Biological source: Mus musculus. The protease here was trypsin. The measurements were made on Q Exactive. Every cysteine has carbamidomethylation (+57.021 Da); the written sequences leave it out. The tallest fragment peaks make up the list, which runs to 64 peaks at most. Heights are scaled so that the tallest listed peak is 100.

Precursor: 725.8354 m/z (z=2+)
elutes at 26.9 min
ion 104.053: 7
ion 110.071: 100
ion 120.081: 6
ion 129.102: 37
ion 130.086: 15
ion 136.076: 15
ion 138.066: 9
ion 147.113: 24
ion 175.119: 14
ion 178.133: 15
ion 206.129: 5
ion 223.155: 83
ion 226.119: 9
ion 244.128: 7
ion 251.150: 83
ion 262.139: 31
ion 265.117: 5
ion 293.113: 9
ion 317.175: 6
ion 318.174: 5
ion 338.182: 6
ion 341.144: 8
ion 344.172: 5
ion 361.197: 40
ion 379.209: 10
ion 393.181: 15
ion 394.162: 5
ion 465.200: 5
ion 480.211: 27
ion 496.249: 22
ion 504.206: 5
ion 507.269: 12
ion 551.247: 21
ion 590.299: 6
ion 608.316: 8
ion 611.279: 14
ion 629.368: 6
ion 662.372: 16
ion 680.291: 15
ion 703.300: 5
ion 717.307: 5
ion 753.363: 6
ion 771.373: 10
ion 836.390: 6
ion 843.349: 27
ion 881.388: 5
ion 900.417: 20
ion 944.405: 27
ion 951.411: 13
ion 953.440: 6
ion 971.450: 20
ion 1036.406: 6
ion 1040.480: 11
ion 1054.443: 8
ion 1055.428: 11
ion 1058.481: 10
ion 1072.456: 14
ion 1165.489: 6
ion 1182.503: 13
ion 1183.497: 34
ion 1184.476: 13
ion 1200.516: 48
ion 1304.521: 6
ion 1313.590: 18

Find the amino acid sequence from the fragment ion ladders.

A neutral mass of 1449.656 Da follows from the precursor at m/z 725.8354 with charge 2+.

y series from the C-terminal end, starting value H2O + H+ (19.018):
y1 147.113: +128.095 = K
y2 262.139: +115.026 = D
y3 393.181: +131.042 = M
y4 480.211: +87.030 = S
y5 551.247: +71.036 = A
y6 680.291: +129.044 = E
y7 843.349: +163.058 = Y
y8 944.405: +101.056 = T
y9 1072.456: +128.051 = Q
y10 1200.516: +128.060 = Q
y11 1313.590: +113.074 = L/I
What is left from the last y ion to MH+: 137.07 = H

b series, read from the N-terminus, beginning at a proton (1.007):
b2 251.150: +250.143 = a gap that could be H + L/I
b3 379.209: +128.059 = Q
b4 507.269: +128.060 = Q
b5 608.316: +101.047 = T
b6 771.373: +163.057 = Y
b7 900.417: +129.044 = E
b8 971.450: +71.033 = A
b9 1058.481: +87.031 = S
Gap from the last b ion to MH+ - H2O: 374.17 = an unassigned stretch

Peptide matched to the spectrum: HLQQTYEASMDK, computed mass 1449.656 Da. The masses do not tell L from I, so that choice is not read from the ladders.

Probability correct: 99%
Assigned peaks: 104.053 (M immonium); 110.071 (H immonium); 129.102 (y1-18); 130.086 (y1-17); 136.076 (Y immonium); 147.113 (y1); 223.155 (a2); 244.128 (y2-18); 251.150 (b2); 262.139 (y2); 265.117 (internal TY); 293.113 (internal YE); 361.197 (b3-18); 379.209 (b3); 393.181 (y3); 394.162 (internal TYE); 465.200 (internal TYEA); 480.211 (y4); 507.269 (b4); 551.247 (y5); 590.299 (b5-18); 608.316 (b5); 680.291 (y6); 753.363 (b6-18); 771.373 (b6); 843.349 (y7); 900.417 (b7); 944.405 (y8); 953.440 (b8-18); 971.450 (b8); 1040.480 (b9-18); 1054.443 (y9-18); 1055.428 (y9-17); 1058.481 (b9); 1072.456 (y9); 1182.503 (y10-18); 1183.497 (y10-17); 1200.516 (y10); 1313.590 (y11)